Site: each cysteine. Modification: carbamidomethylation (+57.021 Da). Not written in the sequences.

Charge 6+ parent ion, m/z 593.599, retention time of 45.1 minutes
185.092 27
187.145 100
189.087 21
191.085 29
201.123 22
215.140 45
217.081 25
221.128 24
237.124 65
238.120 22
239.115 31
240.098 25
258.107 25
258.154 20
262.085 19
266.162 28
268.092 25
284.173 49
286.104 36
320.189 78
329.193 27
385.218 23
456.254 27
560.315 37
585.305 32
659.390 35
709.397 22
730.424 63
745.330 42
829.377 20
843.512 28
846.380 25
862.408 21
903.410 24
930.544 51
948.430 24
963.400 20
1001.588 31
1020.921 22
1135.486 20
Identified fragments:
- y2, 284.17
- y3, 385.22
- y4, 456.25
- y5, 585.31
- y6, 745.33
- y7, 846.38
- y15++, 963.40
- y16++, 1020.92
- y18++, 1135.49
- y2-H2O, 266.16
- b3-H2O, 286.10
Likeliest peptide: DSTYSMSSTLTLTKDEYERHN[Deamidated]SYTCEATHK, 75% or something else, 25%
Neutral mass: 3555.550 Da

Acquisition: Digestion enzyme: trypsin. MS/MS on Q Exactive, fragmentation by HCD.